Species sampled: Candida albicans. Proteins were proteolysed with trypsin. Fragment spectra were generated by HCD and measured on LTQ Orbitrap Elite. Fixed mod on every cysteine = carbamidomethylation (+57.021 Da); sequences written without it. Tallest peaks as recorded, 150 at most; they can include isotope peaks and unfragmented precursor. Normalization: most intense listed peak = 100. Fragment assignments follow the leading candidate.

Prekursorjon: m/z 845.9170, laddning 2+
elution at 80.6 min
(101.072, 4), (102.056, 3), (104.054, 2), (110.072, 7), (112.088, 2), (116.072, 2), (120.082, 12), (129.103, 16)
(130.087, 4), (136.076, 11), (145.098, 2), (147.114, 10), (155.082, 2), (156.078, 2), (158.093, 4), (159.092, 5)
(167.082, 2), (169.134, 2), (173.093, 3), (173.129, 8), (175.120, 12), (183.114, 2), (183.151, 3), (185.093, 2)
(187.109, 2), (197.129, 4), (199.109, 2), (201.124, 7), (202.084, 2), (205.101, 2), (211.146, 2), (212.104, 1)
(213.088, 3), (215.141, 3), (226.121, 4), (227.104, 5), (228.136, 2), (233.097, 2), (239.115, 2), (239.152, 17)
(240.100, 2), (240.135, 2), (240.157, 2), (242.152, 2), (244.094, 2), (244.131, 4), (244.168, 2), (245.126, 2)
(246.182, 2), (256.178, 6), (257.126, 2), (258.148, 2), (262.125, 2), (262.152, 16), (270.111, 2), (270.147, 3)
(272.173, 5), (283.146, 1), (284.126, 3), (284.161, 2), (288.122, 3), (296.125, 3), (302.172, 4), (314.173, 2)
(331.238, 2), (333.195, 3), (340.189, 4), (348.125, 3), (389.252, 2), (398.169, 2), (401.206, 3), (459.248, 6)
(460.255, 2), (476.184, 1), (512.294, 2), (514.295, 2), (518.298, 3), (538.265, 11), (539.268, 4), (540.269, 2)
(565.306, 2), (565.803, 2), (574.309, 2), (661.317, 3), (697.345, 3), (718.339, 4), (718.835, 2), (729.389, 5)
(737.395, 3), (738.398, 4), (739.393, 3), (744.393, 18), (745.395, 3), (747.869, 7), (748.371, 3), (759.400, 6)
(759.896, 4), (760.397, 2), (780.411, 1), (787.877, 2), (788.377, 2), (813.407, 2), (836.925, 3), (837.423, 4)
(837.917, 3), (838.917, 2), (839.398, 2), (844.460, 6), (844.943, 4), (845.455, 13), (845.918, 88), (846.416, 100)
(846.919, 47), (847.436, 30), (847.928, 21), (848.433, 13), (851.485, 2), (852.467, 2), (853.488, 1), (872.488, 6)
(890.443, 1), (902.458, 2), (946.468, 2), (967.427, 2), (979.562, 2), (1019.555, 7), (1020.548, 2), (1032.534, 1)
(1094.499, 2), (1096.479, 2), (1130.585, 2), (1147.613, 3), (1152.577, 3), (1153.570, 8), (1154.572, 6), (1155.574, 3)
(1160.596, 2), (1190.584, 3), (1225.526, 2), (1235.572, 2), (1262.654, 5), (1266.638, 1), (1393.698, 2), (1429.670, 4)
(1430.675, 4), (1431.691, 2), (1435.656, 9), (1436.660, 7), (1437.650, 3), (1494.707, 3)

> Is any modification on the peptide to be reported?
No, none to report.

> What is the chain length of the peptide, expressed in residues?
A total of 13 residues.

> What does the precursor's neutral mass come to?
Neutral mass = 2 × (m/z − 1.00728) = 1689.819 Da.

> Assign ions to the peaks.
| m/z | ion |
|---|---|
| 101.07 | imm Q |
| 102.06 | imm E |
| 112.09 | imm R-NH3 |
| 120.08 | imm F |
| 158.09 | y1-NH3 |
| 159.09 | imm W |
| 175.12 | y1 |
| 239.15 | b2-NH3 |
| 240.16 | b2-NH3 13C |
| 245.13 | y2-NH3 |
| 256.18 | b2 |
| 262.15 | y2 |
| 340.19 | int(PLE) |
| 538.27 | y4 |
| 539.27 | y4 13C |
| 540.27 | y4 13C2 |
| 718.34 | y11 2+ |
| 718.84 | y11 2+ 13C |
| 787.88 | y12-NH3 2+ |
| 788.38 | y12-NH3 2+ 13C |
| 845.92 | precursor 2+ |
| 846.42 | precursor 2+ 13C |
| 846.92 | precursor 2+ 13C2 |
| 852.47 | b7 |
| 967.43 | y7 |
| 1096.48 | y8 |
| 1153.57 | b9 |
| 1154.57 | b9 13C |
| 1155.57 | b9 13C2 |
| 1225.53 | y9 |
| 1429.67 | b11 |
| 1430.68 | b11 13C |
| 1435.66 | y11 |
| 1436.66 | y11 13C |

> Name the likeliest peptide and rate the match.
VRPLEEQWDFESR
Assignment confidence: 99%

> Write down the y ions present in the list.
y1, y2, y4, y7, y8, y9 and y11.

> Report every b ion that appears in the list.
b2, b7, b9 and b11.

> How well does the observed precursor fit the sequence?
m/z (calc) = 845.9128; error = +4.9 ppm.